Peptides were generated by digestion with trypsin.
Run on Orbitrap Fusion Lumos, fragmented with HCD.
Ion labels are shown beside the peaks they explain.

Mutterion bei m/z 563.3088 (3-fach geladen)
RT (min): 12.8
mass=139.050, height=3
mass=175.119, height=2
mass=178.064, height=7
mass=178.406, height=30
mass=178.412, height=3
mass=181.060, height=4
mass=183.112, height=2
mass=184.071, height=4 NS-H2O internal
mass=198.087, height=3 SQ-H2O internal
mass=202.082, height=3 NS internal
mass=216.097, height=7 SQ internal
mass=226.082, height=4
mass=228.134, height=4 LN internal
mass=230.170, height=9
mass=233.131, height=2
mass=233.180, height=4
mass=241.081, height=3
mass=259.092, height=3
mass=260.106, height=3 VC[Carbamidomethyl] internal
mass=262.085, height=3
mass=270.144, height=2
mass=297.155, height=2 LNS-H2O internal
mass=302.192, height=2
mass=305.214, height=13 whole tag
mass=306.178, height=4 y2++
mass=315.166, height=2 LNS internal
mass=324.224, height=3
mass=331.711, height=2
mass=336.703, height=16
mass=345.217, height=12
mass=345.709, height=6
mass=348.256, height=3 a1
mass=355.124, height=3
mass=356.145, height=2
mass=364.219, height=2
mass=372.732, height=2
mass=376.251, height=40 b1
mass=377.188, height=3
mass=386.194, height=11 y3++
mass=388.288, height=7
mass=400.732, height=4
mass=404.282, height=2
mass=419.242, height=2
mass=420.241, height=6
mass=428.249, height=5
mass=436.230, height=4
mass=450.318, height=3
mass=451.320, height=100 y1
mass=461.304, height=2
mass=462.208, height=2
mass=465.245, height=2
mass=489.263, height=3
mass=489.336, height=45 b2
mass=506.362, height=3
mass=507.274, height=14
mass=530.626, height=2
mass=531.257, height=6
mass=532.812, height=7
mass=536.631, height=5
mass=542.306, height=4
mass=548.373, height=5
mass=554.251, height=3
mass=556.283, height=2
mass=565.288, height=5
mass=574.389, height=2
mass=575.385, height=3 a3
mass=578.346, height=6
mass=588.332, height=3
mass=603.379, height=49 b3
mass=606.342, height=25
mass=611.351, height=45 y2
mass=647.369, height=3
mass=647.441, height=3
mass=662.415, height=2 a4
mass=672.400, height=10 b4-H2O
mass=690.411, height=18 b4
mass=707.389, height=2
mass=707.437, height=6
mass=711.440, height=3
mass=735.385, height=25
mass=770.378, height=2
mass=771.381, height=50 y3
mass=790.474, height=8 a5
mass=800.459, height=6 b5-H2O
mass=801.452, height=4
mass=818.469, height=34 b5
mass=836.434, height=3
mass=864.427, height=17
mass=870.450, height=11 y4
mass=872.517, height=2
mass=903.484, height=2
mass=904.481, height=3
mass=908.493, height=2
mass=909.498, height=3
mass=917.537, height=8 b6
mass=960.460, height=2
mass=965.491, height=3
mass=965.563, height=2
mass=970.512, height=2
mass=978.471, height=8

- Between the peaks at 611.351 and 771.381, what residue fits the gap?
  Gap 160.030: cysteine (C) with carbamidomethylation, residue mass 160.031.

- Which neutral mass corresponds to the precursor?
  The calculation (m/z − 1.00728) × 3 returns 1686.905 Da.

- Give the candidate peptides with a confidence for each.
  [TMTpro]-ALNSQVC[Carbamidomethyl]C[Carbamidomethyl]K[TMTpro]
P(correct): 99%

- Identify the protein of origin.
  Host cell factor 2 (HCFC2, Q9Y5Z7), residues 339 to 347.

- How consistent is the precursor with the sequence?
  m/z calculated: 563.3087. Resulting error: +0.2 ppm.

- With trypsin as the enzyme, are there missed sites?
  Missed sites: 0.

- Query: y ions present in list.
  y1, y2, y3 and y4.